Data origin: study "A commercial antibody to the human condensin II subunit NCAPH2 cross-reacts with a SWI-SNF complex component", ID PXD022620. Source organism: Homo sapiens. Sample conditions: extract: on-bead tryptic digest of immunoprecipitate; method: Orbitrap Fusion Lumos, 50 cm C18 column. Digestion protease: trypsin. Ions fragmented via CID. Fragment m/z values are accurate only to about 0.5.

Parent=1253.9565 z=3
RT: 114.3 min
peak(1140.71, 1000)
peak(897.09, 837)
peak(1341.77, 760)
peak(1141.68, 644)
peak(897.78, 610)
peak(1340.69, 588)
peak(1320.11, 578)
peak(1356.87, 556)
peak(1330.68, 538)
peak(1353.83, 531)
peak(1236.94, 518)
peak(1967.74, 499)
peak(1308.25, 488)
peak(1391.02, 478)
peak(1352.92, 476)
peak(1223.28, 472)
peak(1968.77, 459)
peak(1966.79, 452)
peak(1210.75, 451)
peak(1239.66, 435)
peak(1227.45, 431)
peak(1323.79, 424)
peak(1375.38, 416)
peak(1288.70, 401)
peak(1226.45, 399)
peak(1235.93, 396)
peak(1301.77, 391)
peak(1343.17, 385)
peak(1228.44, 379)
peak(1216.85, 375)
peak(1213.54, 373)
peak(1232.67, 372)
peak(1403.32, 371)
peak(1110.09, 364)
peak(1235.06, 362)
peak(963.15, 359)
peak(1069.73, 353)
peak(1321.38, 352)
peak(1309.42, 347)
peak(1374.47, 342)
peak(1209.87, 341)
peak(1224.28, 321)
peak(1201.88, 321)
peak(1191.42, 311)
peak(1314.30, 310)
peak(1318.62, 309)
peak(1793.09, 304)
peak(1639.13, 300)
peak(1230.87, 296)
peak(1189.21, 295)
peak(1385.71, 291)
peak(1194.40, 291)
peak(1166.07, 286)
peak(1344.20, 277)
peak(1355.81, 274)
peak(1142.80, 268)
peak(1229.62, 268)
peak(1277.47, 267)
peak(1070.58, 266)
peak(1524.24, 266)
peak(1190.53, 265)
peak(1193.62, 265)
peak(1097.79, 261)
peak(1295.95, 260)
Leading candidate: APISNPGMSEAGN[Deamidated]FGGNSFMPANGLTVAQNQVLNLIK (low, 40%) / APISNPGMSEAGNFGGNSFMPAN[Deamidated]GLTVAQNQVLNLIK (very low, 15%) / APISN[Deamidated]PGMSEAGNFGGNSFMPANGLTVAQNQVLNLIK (very low, 10%) / APISNPGMSEAGNFGGN[Deamidated]SFMPANGLTVAQNQVLNLIK (very low, 10%)
Same sequence; the site is what is uncertain.
Observed mass: 3758.848 Da
Ion assignments (top candidate): 1140.71 is y10+, 1239.66 is y11+ +V, 1340.69 is y12+ +T, 1793.09 is y17+, 1193.62 is y23++, 1639.13 is y32++, 1227.45 is b13+, 1374.47 is b14+ +F, 1210.75 is b25++, 1141.68 is y10+ isotope, 1228.44 is b13+ isotope